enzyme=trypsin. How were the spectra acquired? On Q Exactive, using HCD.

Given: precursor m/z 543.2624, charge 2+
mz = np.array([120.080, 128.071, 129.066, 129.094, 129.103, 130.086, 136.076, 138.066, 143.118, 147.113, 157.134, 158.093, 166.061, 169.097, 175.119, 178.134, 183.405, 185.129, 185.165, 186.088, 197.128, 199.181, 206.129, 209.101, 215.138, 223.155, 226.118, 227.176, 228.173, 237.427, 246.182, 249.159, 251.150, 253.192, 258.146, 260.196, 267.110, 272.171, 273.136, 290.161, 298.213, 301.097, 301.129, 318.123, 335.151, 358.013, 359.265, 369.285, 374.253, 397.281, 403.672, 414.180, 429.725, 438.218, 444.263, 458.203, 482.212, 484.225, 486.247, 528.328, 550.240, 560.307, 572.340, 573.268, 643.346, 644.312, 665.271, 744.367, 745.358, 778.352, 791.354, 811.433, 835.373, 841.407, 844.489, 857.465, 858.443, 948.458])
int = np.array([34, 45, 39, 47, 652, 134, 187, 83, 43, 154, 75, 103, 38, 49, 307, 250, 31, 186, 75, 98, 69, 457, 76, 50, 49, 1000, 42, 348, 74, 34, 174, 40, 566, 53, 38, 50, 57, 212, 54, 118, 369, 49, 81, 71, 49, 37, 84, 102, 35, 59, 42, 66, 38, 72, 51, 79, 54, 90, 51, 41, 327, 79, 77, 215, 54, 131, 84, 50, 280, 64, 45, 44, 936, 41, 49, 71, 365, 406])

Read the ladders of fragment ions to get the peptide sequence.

The 2+ precursor at m/z 543.2624 corresponds to a neutral mass of 1084.510 Da.

y ions read from the C-terminal end; the starting point is water plus a proton (19.018):
y1 175.119: +156.101 = R
y2 335.151: +160.032 = C(+57.02)
y4 550.240: +215.089 = a gap (could be N + T, or Q + S, in either order)
y5 665.271: +115.031 = D
y6 778.352: +113.081 = L/I
y7 835.373: +57.021 = G
y8 948.458: +113.085 = L/I
What remains between the final y ion and the whole peptide (MH+)? 137.06 = H

Combined: HLGLD[215.089]C(+57.02)R. These steps give only the mass of each gap. Leu and Ile weigh the same, so both are written L.

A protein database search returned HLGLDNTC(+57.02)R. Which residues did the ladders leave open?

Gap 215.089 -> NT (215.091)
Calculated mass 1084.508 Da; observed 1084.510 Da.

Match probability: 0.99
Peaks accounted for: 158.093: y1-NH3 | 175.119: y1 | 223.155: a2 | 251.150: b2 | 267.110: y4-NH3^2+ | 290.161: b3-H2O | 318.123: y2-NH3 | 335.151: y2 | 550.240: y4 | 665.271: y5 | 778.352: y6 | 835.373: y7 | 948.458: y8